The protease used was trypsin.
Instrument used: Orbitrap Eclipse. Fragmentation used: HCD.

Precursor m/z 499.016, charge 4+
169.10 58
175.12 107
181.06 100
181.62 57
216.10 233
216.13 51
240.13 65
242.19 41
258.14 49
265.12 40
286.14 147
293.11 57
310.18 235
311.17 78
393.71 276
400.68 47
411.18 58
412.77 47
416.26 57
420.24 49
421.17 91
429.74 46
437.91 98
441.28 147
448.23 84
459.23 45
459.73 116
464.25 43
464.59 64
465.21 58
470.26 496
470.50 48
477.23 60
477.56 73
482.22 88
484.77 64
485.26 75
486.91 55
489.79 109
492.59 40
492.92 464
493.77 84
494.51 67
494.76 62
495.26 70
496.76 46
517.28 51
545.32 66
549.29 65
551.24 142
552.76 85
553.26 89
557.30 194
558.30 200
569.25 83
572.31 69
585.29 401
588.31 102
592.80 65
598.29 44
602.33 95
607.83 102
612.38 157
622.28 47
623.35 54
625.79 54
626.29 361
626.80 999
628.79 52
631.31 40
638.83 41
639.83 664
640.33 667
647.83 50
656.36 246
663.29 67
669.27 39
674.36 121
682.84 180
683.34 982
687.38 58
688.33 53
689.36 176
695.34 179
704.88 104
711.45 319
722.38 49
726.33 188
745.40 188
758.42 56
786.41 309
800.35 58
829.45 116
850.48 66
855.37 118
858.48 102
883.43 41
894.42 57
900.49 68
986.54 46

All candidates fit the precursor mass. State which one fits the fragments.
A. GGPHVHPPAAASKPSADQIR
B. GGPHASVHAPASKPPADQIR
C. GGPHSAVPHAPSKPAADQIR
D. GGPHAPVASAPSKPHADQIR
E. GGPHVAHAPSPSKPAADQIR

Option: A; peptide: GGPHVHPPAAASKPSADQIR. For the b and y ions, the match counts are 15 for A, 5 for B, 4 for C, 5 for D and 5 for E.

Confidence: 99%
Assigned peaks:
470.26 → y_14(3+)
585.29 → b_6
786.41 → y_7
393.71 → y_7(2+)
656.36 → y_13(2+)
557.30 → a_6
689.36 → y_6
175.12 → y_1
704.88 → y_14(2+)
607.83 → y_12(2+)
437.91 → y_13(3+)
602.33 → y_5
448.23 → b_5
311.17 → PAAA internal
495.26 → PPAAAS internal
572.31 → y_11(2+)
494.51 → precursor-H2O(4+)
240.13 → PAA internal
494.76 → precursor-NH3(4+)
416.26 → y_3
420.24 → a_5
470.50 → y_18(4+)
496.76 → b_11(2+)
Probably co-isolated: SQYEQLAEQNRK (3+, m/z 498.58): b_2 216.10, y_4 545.32, y_5 674.36, y_6 745.40, y_7 858.48, y_8 986.54